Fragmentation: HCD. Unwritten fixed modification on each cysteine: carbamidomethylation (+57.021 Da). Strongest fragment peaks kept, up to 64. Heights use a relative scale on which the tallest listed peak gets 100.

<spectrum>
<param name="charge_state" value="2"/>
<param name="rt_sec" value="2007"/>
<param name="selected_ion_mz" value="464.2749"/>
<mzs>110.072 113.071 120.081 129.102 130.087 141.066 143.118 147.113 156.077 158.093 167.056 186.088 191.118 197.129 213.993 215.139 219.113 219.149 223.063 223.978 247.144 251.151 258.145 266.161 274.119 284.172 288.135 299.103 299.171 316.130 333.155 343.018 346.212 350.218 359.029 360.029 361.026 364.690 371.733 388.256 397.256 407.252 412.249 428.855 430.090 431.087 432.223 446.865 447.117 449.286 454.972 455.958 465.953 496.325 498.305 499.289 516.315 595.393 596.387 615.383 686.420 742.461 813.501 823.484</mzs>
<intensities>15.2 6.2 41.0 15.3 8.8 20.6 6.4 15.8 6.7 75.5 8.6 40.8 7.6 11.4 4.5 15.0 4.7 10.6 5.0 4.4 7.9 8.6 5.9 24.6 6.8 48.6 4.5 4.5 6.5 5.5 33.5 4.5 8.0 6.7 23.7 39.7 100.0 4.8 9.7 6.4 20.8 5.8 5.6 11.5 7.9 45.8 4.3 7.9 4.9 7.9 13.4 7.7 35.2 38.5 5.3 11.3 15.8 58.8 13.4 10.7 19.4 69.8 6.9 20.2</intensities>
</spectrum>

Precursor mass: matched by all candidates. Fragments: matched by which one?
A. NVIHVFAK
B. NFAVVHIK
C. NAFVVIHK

It's C: NAFVVIHK. The counts of b and y ions that match are 3 for A, 8 for B and 12 for C.

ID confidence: confident
Annotation:
m/z 147.113: y(1)
m/z 284.172: y(2)
m/z 397.256: y(3)
m/z 496.325: y(4)
m/z 595.393: y(5)
m/z 742.461: y(6)
m/z 371.733: y(6)^2
m/z 813.501: y(7)
m/z 407.252: y(7)^2
m/z 186.088: b(2)
m/z 333.155: b(3)
m/z 432.223: b(4)
m/z 129.102: y(1)-18
m/z 130.087: y(1)-17
m/z 266.161: y(2)-18
m/z 316.130: b(3)-17
m/z 158.093: a(2)
m/z 191.118: internal AF-28
m/z 219.113: internal AF
m/z 219.149: internal FV-28
m/z 247.144: internal FV
m/z 251.151: internal IH
m/z 346.212: internal FVV
m/z 350.218: internal VIH
m/z 449.286: internal VVIH
m/z 110.072: immonium H
m/z 120.081: immonium F